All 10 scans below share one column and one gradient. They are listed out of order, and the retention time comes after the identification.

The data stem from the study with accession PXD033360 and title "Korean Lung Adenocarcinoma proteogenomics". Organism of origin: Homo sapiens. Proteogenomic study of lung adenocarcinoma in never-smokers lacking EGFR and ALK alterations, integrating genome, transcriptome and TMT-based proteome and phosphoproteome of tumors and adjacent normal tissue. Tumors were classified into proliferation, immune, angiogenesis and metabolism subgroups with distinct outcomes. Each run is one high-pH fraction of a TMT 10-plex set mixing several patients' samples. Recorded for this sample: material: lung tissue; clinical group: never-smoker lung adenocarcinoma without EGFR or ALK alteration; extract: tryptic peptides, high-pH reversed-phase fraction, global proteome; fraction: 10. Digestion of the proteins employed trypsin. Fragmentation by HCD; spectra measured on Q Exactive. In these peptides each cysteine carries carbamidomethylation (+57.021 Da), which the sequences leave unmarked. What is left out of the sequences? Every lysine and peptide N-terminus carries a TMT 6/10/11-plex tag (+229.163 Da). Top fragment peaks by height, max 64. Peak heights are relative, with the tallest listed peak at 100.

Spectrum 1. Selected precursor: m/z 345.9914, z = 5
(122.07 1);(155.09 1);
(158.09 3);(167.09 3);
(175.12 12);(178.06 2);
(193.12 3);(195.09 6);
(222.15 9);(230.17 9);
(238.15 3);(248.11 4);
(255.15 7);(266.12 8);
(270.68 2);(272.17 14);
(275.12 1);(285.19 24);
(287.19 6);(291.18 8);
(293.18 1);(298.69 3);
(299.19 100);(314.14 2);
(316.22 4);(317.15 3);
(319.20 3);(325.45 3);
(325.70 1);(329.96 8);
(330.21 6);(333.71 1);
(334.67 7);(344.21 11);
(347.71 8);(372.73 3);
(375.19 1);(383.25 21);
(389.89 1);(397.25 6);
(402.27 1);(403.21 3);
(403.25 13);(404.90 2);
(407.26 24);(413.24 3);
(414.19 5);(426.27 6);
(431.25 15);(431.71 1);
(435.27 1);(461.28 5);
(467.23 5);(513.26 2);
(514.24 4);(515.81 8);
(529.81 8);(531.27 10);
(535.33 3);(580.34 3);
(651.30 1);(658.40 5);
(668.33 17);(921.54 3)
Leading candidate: GRPGPVAGHHQMPR
How sure: 99%
Interpreted peaks: b4++ = 299.19, y5+ = 668.33, y2+ = 272.17, y1+ = 175.12, y4+ = 531.27, b2++ = 222.15, intact tag = 230.17, int HQ = 266.12, b9++ = 529.81, b5++ = 347.71, y2-NH3+ = 255.15, y5++ = 334.67, b2-NH3+ = 426.27, b1+ = 287.19, b6++ = 397.25, int GH = 195.09, y8++ = 467.23, b8++ = 461.28, y4-NH3+ = 514.24, b4-NH3+ = 580.34, y3+ = 403.21, b8+ = 921.54, y1-NH3+ = 158.09, int GH-CO = 167.09, y4-H2O+ = 513.26, b3++ = 270.68, y7++ = 431.71, y5-NH3+ = 651.30, int HH = 275.12
tR = 65.1 min

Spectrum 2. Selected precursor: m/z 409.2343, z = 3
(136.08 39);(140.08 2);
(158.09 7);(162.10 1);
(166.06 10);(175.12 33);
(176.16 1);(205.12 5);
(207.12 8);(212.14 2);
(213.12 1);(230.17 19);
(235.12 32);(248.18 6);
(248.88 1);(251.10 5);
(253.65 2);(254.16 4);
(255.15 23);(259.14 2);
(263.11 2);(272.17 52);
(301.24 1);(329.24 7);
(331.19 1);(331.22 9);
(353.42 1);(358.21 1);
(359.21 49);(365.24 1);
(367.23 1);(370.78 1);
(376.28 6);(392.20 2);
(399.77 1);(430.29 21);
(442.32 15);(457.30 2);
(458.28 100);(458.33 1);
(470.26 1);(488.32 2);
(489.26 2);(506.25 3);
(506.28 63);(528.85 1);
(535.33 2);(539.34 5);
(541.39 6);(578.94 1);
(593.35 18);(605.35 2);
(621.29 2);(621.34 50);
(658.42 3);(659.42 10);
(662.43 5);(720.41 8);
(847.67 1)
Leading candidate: EVYVPHPR
How sure: 99%
Interpreted peaks: b2+ = 458.28, y4+ = 506.28, y2+ = 272.17, b3+ = 621.34, b1+ = 359.21, imm Y = 136.08, y1+ = 175.12, int PH = 235.12, y2-NH3+ = 255.15, a2+ = 430.29, intact tag = 230.17, a3+ = 593.35, a1+ = 331.22, b4+ = 720.41, int PH-CO = 207.12, y1-NH3+ = 158.09, y3++ = 205.12, y2-H2O+ = 254.16, y4-NH3+ = 489.26, y3-NH3+ = 392.20, y4++ = 253.65, y5+ = 605.35
tR = 98.8 min

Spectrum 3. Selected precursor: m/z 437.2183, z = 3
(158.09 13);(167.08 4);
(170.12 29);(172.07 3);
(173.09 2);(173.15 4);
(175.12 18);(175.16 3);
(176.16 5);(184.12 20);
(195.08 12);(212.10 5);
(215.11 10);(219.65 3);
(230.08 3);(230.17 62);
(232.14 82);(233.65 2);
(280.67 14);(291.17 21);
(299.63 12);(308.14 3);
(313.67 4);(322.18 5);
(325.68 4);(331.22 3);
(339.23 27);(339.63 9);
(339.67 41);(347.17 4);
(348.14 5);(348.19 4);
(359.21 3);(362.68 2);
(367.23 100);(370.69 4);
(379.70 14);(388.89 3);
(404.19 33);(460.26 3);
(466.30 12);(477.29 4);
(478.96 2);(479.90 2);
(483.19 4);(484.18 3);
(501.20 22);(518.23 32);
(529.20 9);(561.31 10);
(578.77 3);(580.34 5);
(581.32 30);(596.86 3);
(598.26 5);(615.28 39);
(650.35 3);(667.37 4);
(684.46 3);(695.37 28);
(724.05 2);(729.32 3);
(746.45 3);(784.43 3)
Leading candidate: HVDNPNGDGR
How sure: 99%
Interpreted peaks: b1+ = 367.23, y2+ = 232.14, intact tag = 230.17, b4-NH3++ = 339.67, y6+ = 615.28, y4+ = 404.19, y5+ = 518.23, b3+ = 581.32, b4+ = 695.37, a1+ = 339.23, y5-NH3+ = 501.20, b3++ = 291.17, b1++ = 184.12, y1+ = 175.12, y1-NH3+ = 158.09, b2+ = 466.30, y6-NH3++ = 299.63, y2-NH3+ = 215.11, y6-NH3+ = 598.26, int NP = 212.10, a4+ = 667.37, b4++ = 348.19, y3+ = 347.17, y7+ = 729.32, y6++ = 308.14, int NG = 172.07, int DN = 230.08, b2++ = 233.65
tR = 64.5 min

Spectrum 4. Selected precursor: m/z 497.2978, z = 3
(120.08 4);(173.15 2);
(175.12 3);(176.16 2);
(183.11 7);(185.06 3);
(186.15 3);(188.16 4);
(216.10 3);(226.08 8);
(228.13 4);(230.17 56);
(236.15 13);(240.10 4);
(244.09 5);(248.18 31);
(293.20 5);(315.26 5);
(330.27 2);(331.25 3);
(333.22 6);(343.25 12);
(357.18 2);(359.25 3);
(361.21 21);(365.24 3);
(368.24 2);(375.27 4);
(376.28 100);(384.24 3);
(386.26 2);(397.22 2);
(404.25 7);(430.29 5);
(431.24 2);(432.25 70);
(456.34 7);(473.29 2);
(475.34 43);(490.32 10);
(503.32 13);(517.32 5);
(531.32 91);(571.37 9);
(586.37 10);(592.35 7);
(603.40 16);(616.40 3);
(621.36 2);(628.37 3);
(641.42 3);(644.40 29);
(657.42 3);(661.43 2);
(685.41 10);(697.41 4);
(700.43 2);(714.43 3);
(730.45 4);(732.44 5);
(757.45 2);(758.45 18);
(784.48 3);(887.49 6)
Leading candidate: MAVLNEQVK
How sure: 99%
Interpreted peaks: y1+ = 376.28, b3+ = 531.32, b2+ = 432.25, intact tag = 230.17, y2+ = 475.34, b4+ = 644.40, b1+ = 361.21, b5+ = 758.45, y3+ = 603.40, a3+ = 503.32, y3-NH3+ = 586.37, int NE-H2O = 226.08, a2+ = 404.25, b6+ = 887.49, a1+ = 333.22, int NE = 244.09, y4+ = 732.44, int LN = 228.13, a5+ = 730.45, a4+ = 616.40, int NE-CO = 216.10, y1-NH3+ = 359.25, y4-H2O+ = 714.43, int LNE = 357.18
tR = 136.4 min

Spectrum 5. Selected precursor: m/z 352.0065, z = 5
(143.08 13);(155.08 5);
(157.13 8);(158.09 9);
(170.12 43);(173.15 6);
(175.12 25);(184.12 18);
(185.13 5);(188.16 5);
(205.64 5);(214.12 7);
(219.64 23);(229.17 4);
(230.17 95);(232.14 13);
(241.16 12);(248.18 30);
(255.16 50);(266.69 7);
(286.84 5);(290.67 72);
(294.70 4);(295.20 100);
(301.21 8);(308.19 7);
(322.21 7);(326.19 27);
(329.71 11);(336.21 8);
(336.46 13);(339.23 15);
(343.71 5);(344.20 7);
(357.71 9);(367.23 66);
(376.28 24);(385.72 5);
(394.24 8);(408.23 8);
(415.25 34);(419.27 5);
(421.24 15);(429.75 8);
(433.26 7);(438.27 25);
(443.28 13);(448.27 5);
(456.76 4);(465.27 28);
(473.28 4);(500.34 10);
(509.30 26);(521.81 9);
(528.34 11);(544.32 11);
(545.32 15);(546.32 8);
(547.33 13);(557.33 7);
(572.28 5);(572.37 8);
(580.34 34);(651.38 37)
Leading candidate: HAAAALAAM[Oxidation]NGRK
How sure: 99%
Interpreted peaks: y3++ = 295.20, intact tag = 230.17, b4++ = 290.67, b1+ = 367.23, b3++ = 255.16, b5+ = 651.38, b4+ = 580.34, b5++ = 326.19, b3+ = 509.30, b2+ = 438.27, y1+ = 376.28, b2++ = 219.64, b1++ = 184.12, a1+ = 339.23, int AA = 143.08, int AL-CO = 157.13, y3-NH3+ = 572.37, int AAA = 214.12, y2++ = 266.69, y4-NH3++ = 343.71, int AL = 185.13
tR = 72.1 min

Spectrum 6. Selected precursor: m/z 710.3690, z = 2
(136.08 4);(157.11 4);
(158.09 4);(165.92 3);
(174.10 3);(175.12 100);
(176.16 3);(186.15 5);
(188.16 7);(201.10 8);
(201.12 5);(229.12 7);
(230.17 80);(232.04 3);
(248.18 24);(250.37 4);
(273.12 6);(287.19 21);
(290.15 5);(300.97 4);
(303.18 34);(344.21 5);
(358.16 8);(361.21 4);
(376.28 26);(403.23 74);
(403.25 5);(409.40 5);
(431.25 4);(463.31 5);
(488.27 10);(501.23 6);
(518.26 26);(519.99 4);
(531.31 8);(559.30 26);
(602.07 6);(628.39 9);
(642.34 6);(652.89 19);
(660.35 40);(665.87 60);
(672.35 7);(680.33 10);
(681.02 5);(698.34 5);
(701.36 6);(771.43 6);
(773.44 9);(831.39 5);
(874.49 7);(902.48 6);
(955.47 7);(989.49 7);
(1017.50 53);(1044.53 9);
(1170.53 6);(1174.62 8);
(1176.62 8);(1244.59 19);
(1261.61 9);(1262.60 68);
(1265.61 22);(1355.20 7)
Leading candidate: GGSGATLEDLDR
How sure: 99%
Interpreted peaks: y1+ = 175.12, intact tag = 230.17, y3+ = 403.23, b9+ = 1017.50, b6+ = 660.35, b5+ = 559.30, y4+ = 518.26, b1+ = 287.19, b4+ = 488.27, b7+ = 773.44, a5+ = 531.31, int LED = 358.16, y9+ = 989.49, a8+ = 874.49, int DL = 229.12, prec-H2O++ = 701.36, b8+ = 902.48, y2-NH3+ = 273.12, y4-NH3+ = 501.23, b6-H2O+ = 642.34, y2+ = 290.15, int DL-CO = 201.12, a3+ = 403.25, b2+ = 344.21, b3+ = 431.25, y1-NH3+ = 158.09, y1-H2O+ = 157.11
tR = 116.9 min

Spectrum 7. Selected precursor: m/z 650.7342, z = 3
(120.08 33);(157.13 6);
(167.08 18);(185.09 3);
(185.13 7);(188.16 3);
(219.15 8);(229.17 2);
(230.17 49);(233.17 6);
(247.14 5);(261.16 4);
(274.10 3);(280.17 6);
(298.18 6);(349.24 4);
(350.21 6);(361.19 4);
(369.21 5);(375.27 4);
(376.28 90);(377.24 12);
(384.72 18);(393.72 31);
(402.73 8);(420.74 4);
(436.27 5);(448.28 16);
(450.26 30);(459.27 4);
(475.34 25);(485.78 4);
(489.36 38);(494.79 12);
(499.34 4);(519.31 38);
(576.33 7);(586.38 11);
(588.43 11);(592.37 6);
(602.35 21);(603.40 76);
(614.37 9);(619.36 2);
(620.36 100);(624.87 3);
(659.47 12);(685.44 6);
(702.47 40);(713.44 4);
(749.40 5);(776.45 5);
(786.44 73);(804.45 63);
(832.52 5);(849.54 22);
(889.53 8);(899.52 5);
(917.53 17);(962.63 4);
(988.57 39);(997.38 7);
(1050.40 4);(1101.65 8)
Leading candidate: FAATPSLALFVNLK
How sure: 99%
Interpreted peaks: b4+ = 620.36, y1+ = 376.28, y3+ = 603.40, b6-H2O+ = 786.44, b6+ = 804.45, intact tag = 230.17, y4+ = 702.47, b8+ = 988.57, b3+ = 519.31, y2+ = 489.36, imm F = 120.08, y5+ = 849.54, b4-H2O+ = 602.35, int PS-H2O = 167.08, b7+ = 917.53, b2+ = 448.28, b1+ = 377.24, y3-NH3+ = 586.38, int FV-CO = 219.15, b9+ = 1101.65, a7+ = 889.53, int LA = 185.13, y4-NH3+ = 685.44, a4+ = 592.37, int PSL = 298.18, int LA-CO = 157.13, int PSL-H2O = 280.17, int LF-CO = 233.17, int PSLA = 369.21, a6+ = 776.45, int FV = 247.14, b7-H2O+ = 899.52, y5-NH3+ = 832.52, int LF = 261.16, a1+ = 349.24, y6+ = 962.63, int FVN = 361.19, int PS = 185.09
tR = 177.5 min

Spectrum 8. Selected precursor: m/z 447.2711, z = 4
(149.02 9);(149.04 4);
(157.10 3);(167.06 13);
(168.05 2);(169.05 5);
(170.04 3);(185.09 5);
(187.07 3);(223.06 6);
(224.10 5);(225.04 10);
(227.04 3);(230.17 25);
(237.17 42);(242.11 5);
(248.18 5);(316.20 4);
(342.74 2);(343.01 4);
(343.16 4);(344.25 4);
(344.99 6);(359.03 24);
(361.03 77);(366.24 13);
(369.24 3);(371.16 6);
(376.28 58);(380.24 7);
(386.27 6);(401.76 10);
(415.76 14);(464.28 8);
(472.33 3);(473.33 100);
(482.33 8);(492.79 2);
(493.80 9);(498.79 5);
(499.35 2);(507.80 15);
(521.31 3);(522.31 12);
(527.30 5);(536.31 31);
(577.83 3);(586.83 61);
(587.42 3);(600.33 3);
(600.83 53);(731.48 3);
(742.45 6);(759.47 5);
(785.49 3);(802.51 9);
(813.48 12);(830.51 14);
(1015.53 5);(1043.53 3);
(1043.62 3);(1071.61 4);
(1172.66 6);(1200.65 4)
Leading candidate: RIPYAPSGEIPK
How sure: 99%
Interpreted peaks: y2+ = 473.33, y9-H2O++ = 586.83, y1+ = 376.28, b9++ = 600.83, y2++ = 237.17, b8++ = 536.31, intact tag = 230.17, b7++ = 507.80, b5++ = 415.76, b5+ = 830.51, b5-NH3+ = 813.48, a5+ = 802.51, b6++ = 464.28, b2-NH3+ = 482.33, b4++ = 380.24, a9+ = 1172.66, b1+ = 386.27, b4-NH3+ = 742.45, int PSGE = 371.16, b8-H2O++ = 527.30, int PSG-H2O = 224.10, b4+ = 759.47, int PS = 185.09, b7-H2O++ = 498.79, int PSG = 242.11, b8+ = 1071.61, b9+ = 1200.65, a8+ = 1043.62, int PS-CO = 157.10, int GE = 187.07, a4+ = 731.48, b2+ = 499.35
tR = 125.9 min

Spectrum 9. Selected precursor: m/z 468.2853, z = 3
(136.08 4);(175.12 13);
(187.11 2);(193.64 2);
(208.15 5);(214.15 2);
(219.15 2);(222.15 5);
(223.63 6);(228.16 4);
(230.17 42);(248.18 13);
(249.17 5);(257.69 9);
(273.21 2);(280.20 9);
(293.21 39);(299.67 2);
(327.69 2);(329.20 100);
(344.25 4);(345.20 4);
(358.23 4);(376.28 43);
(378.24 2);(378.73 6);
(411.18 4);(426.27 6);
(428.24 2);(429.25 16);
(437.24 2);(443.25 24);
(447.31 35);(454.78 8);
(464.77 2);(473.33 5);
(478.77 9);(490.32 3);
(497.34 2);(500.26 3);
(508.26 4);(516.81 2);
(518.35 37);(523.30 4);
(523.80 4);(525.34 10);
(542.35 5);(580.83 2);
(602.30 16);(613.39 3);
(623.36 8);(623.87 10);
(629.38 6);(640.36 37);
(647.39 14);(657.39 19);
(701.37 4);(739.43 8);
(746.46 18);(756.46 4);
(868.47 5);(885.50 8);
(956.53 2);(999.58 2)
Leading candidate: RGVDVEAAK
How sure: 99%
Interpreted peaks: b4++ = 329.20, y1+ = 376.28, intact tag = 230.17, y3+ = 518.35, b4-NH3+ = 640.36, y2+ = 447.31, b6++ = 443.25, b4+ = 657.39, y5+ = 746.46, y4+ = 647.39, b3-NH3+ = 525.34, b7++ = 478.77, b6+ = 885.50, b5-NH3+ = 739.43, y4-H2O+ = 629.38, b5++ = 378.73, b2-NH3+ = 426.27, b2++ = 222.15, b6-NH3+ = 868.47, b5+ = 756.46, b1++ = 193.64, b7+ = 956.53
tR = 93.3 min

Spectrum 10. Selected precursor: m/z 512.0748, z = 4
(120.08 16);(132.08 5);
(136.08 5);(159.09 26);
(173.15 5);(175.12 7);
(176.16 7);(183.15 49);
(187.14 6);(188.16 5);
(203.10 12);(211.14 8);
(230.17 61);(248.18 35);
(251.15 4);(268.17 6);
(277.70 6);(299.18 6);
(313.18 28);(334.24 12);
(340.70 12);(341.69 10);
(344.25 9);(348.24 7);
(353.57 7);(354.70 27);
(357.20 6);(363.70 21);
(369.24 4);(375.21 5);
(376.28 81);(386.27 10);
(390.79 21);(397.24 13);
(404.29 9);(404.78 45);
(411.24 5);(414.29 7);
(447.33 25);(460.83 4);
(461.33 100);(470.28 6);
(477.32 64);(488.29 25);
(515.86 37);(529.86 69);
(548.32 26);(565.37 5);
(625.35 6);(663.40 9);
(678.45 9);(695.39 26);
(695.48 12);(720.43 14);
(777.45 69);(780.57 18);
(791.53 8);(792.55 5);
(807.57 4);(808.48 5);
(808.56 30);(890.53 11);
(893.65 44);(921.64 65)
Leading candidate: RPVLLLHPLGGWTK
How sure: 99%
Interpreted peaks: b6++ = 461.33, y1+ = 376.28, y5+ = 777.45, b7++ = 529.86, b6+ = 921.64, y2+ = 477.32, intact tag = 230.17, int PL-CO = 183.15, b5++ = 404.78, a6+ = 893.65, b5+ = 808.56, imm W = 159.09, a5+ = 780.57, y4+ = 720.43, b4+ = 695.48, y6+ = 890.53, b1+ = 386.27, b4-NH3+ = 678.45, y3+ = 663.40, b5-NH3+ = 791.53, int PL = 211.14, b7+++ = 353.57, b4++ = 348.24, int PLG = 268.17, b3-NH3+ = 565.37, int LH = 251.15
tR = 146.7 min